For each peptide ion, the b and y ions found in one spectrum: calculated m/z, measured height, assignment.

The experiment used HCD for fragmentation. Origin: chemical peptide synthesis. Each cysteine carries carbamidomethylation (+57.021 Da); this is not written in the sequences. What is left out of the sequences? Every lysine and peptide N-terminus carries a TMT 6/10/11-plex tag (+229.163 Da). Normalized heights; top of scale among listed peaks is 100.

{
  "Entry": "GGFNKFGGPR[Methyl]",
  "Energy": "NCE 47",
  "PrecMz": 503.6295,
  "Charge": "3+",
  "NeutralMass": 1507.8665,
  "ions": [
  {"mz": 172.108, "intensity": 53, "annotation": "y3++"},
  {"mz": 189.135, "intensity": 100, "annotation": "y1+"},
  {"mz": 286.187, "intensity": 24, "annotation": "y2+"},
  {"mz": 287.192, "intensity": 32, "annotation": "b1+"},
  {"mz": 343.209, "intensity": 21, "annotation": "y3+"},
  {"mz": 344.213, "intensity": 60, "annotation": "b2+"},
  {"mz": 400.230, "intensity": 48, "annotation": "y4+"},
  {"mz": 452.782, "intensity": 3, "annotation": "y6++"},
  {"mz": 481.795, "intensity": 65, "annotation": "b5++"},
  {"mz": 491.282, "intensity": 53, "annotation": "b3+"},
  {"mz": 509.803, "intensity": 5, "annotation": "y7++"},
  {"mz": 547.299, "intensity": 32, "annotation": "y5+"},
  {"mz": 555.329, "intensity": 13, "annotation": "b6++"},
  {"mz": 583.338, "intensity": 4, "annotation": "y8++"},
  {"mz": 583.840, "intensity": 24, "annotation": "b7++"},
  {"mz": 605.324, "intensity": 48, "annotation": "b4+"},
  {"mz": 611.848, "intensity": 3, "annotation": "y9++"},
  {"mz": 612.351, "intensity": 15, "annotation": "b8++"},
  {"mz": 660.877, "intensity": 2, "annotation": "b9++"}
]
}

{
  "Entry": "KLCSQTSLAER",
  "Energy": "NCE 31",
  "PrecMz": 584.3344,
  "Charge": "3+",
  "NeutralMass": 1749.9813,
  "ions": [
  {"mz": 175.119, "intensity": 86, "annotation": "y1+"},
  {"mz": 294.218, "intensity": 19, "annotation": "b1++"},
  {"mz": 304.162, "intensity": 3, "annotation": "y2+"},
  {"mz": 350.760, "intensity": 17, "annotation": "b2++"},
  {"mz": 375.199, "intensity": 3, "annotation": "y3+"},
  {"mz": 430.775, "intensity": 26, "annotation": "b3++"},
  {"mz": 474.291, "intensity": 15, "annotation": "b4++"},
  {"mz": 488.283, "intensity": 4, "annotation": "y4+"},
  {"mz": 538.320, "intensity": 28, "annotation": "b5++"},
  {"mz": 575.315, "intensity": 19, "annotation": "y5+"},
  {"mz": 587.428, "intensity": 5, "annotation": "b1+"},
  {"mz": 588.844, "intensity": 21, "annotation": "b6++"},
  {"mz": 632.360, "intensity": 49, "annotation": "b7++"},
  {"mz": 676.362, "intensity": 17, "annotation": "y6+"},
  {"mz": 688.902, "intensity": 44, "annotation": "b8++"},
  {"mz": 724.421, "intensity": 59, "annotation": "b9++"},
  {"mz": 788.942, "intensity": 100, "annotation": "b10++"},
  {"mz": 804.421, "intensity": 9, "annotation": "y7+"},
  {"mz": 891.453, "intensity": 17, "annotation": "y8+"},
  {"mz": 1051.484, "intensity": 14, "annotation": "y9+"},
  {"mz": 1164.568, "intensity": 13, "annotation": "y10+"}
]
}

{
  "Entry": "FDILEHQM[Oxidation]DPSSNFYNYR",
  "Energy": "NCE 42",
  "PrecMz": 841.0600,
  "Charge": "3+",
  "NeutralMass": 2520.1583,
  "ions": [
  {"mz": 175.119, "intensity": 17, "annotation": "y1+"},
  {"mz": 338.182, "intensity": 7, "annotation": "y2+"},
  {"mz": 377.239, "intensity": 9, "annotation": "b1+"},
  {"mz": 452.225, "intensity": 5, "annotation": "y3+"},
  {"mz": 492.266, "intensity": 100, "annotation": "b2+"},
  {"mz": 492.771, "intensity": 16, "annotation": "b6++"},
  {"mz": 556.801, "intensity": 10, "annotation": "b7++"},
  {"mz": 605.350, "intensity": 61, "annotation": "b3+"},
  {"mz": 615.289, "intensity": 9, "annotation": "y4+"},
  {"mz": 687.832, "intensity": 3, "annotation": "b9++"},
  {"mz": 718.434, "intensity": 52, "annotation": "b4+"},
  {"mz": 762.357, "intensity": 7, "annotation": "y5+"},
  {"mz": 847.476, "intensity": 68, "annotation": "b5+"},
  {"mz": 876.400, "intensity": 6, "annotation": "y6+"},
  {"mz": 963.432, "intensity": 7, "annotation": "y7+"},
  {"mz": 984.535, "intensity": 6, "annotation": "b6+"},
  {"mz": 1050.464, "intensity": 7, "annotation": "y8+"},
  {"mz": 1147.517, "intensity": 54, "annotation": "y9+"},
  {"mz": 1262.544, "intensity": 3, "annotation": "y10+"}
]
}

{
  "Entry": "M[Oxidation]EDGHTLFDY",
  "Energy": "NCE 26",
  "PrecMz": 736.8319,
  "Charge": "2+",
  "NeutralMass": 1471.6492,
  "ions": [
  {"mz": 182.081, "intensity": 2, "annotation": "y1+"},
  {"mz": 297.108, "intensity": 5, "annotation": "y2+"},
  {"mz": 377.206, "intensity": 1, "annotation": "b1+"},
  {"mz": 408.181, "intensity": 17, "annotation": "b5++"},
  {"mz": 426.698, "intensity": 14, "annotation": "y7++"},
  {"mz": 444.177, "intensity": 8, "annotation": "y3+"},
  {"mz": 458.705, "intensity": 76, "annotation": "b6++"},
  {"mz": 506.248, "intensity": 45, "annotation": "b2+"},
  {"mz": 515.247, "intensity": 46, "annotation": "b7++"},
  {"mz": 588.781, "intensity": 42, "annotation": "b8++"},
  {"mz": 621.275, "intensity": 10, "annotation": "b3+"},
  {"mz": 646.295, "intensity": 100, "annotation": "b9++"},
  {"mz": 658.308, "intensity": 3, "annotation": "y5+"},
  {"mz": 678.297, "intensity": 5, "annotation": "b4+"},
  {"mz": 815.356, "intensity": 19, "annotation": "b5+"},
  {"mz": 852.389, "intensity": 8, "annotation": "y7+"},
  {"mz": 916.403, "intensity": 12, "annotation": "b6+"},
  {"mz": 1029.487, "intensity": 9, "annotation": "b7+"}
]
}

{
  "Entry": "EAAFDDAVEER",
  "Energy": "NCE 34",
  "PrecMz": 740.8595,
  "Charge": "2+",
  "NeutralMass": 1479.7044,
  "ions": [
  {"mz": 175.119, "intensity": 61, "annotation": "y1+"},
  {"mz": 304.162, "intensity": 87, "annotation": "y2+"},
  {"mz": 359.213, "intensity": 51, "annotation": "b1+"},
  {"mz": 430.250, "intensity": 31, "annotation": "b2+"},
  {"mz": 433.204, "intensity": 6, "annotation": "y3+"},
  {"mz": 501.287, "intensity": 32, "annotation": "b3+"},
  {"mz": 532.273, "intensity": 5, "annotation": "y4+"},
  {"mz": 603.310, "intensity": 100, "annotation": "y5+"},
  {"mz": 648.355, "intensity": 15, "annotation": "b4+"},
  {"mz": 718.337, "intensity": 57, "annotation": "y6+"},
  {"mz": 763.382, "intensity": 50, "annotation": "b5+"},
  {"mz": 833.364, "intensity": 9, "annotation": "y7+"},
  {"mz": 878.409, "intensity": 89, "annotation": "b6+"},
  {"mz": 949.446, "intensity": 46, "annotation": "b7+"},
  {"mz": 980.432, "intensity": 11, "annotation": "y8+"},
  {"mz": 1048.515, "intensity": 23, "annotation": "b8+"},
  {"mz": 1051.469, "intensity": 16, "annotation": "y9+"},
  {"mz": 1122.506, "intensity": 34, "annotation": "y10+"},
  {"mz": 1177.557, "intensity": 31, "annotation": "b9+"},
  {"mz": 1306.600, "intensity": 16, "annotation": "b10+"}
]
}

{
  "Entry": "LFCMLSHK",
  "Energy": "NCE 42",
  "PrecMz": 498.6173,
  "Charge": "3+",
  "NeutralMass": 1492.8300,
  "ions": [
  {"mz": 257.171, "intensity": 41, "annotation": "y2++"},
  {"mz": 300.687, "intensity": 12, "annotation": "y3++"},
  {"mz": 343.254, "intensity": 40, "annotation": "b1+"},
  {"mz": 376.276, "intensity": 100, "annotation": "y1+"},
  {"mz": 490.323, "intensity": 61, "annotation": "b2+"},
  {"mz": 513.335, "intensity": 38, "annotation": "y2+"},
  {"mz": 600.367, "intensity": 43, "annotation": "y3+"},
  {"mz": 650.353, "intensity": 78, "annotation": "b3+"},
  {"mz": 713.451, "intensity": 7, "annotation": "y4+"},
  {"mz": 781.394, "intensity": 26, "annotation": "b4+"},
  {"mz": 844.491, "intensity": 2, "annotation": "y5+"},
  {"mz": 894.478, "intensity": 6, "annotation": "b5+"},
  {"mz": 981.510, "intensity": 3, "annotation": "b6+"}
]
}

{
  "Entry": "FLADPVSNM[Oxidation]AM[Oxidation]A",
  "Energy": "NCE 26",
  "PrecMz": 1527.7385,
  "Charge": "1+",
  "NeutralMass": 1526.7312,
  "ions": [
  {"mz": 490.323, "intensity": 5, "annotation": "b2+"},
  {"mz": 561.360, "intensity": 6, "annotation": "b3+"},
  {"mz": 656.238, "intensity": 2, "annotation": "y6+"},
  {"mz": 676.387, "intensity": 100, "annotation": "b4+"},
  {"mz": 773.440, "intensity": 3, "annotation": "b5+"},
  {"mz": 852.359, "intensity": 19, "annotation": "y8+"},
  {"mz": 872.508, "intensity": 31, "annotation": "b6+"},
  {"mz": 959.540, "intensity": 10, "annotation": "b7+"},
  {"mz": 967.386, "intensity": 4, "annotation": "y9+"},
  {"mz": 1038.423, "intensity": 3, "annotation": "y10+"},
  {"mz": 1073.583, "intensity": 12, "annotation": "b8+"},
  {"mz": 1220.618, "intensity": 12, "annotation": "b9+"},
  {"mz": 1291.655, "intensity": 11, "annotation": "b10+"},
  {"mz": 1438.691, "intensity": 10, "annotation": "b11+"}
]
}

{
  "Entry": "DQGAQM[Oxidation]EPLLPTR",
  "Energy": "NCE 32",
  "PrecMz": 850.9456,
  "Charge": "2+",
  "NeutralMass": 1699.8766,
  "ions": [
  {"mz": 175.119, "intensity": 34, "annotation": "y1+"},
  {"mz": 276.167, "intensity": 3, "annotation": "y2+"},
  {"mz": 345.197, "intensity": 80, "annotation": "b1+"},
  {"mz": 373.219, "intensity": 69, "annotation": "y3+"},
  {"mz": 473.256, "intensity": 31, "annotation": "b2+"},
  {"mz": 486.303, "intensity": 16, "annotation": "y4+"},
  {"mz": 530.277, "intensity": 16, "annotation": "b3+"},
  {"mz": 599.388, "intensity": 2, "annotation": "y5+"},
  {"mz": 601.314, "intensity": 28, "annotation": "b4+"},
  {"mz": 696.440, "intensity": 100, "annotation": "y6+"},
  {"mz": 729.373, "intensity": 33, "annotation": "b5+"},
  {"mz": 825.483, "intensity": 10, "annotation": "y7+"},
  {"mz": 876.408, "intensity": 6, "annotation": "b6+"},
  {"mz": 972.518, "intensity": 3, "annotation": "y8+"},
  {"mz": 1005.451, "intensity": 23, "annotation": "b7+"},
  {"mz": 1100.577, "intensity": 2, "annotation": "y9+"},
  {"mz": 1102.504, "intensity": 1, "annotation": "b8+"},
  {"mz": 1171.614, "intensity": 1, "annotation": "y10+"},
  {"mz": 1215.588, "intensity": 7, "annotation": "b9+"},
  {"mz": 1228.635, "intensity": 5, "annotation": "y11+"},
  {"mz": 1328.672, "intensity": 9, "annotation": "b10+"},
  {"mz": 1356.694, "intensity": 6, "annotation": "y12+"},
  {"mz": 1526.772, "intensity": 2, "annotation": "b12+"}
]
}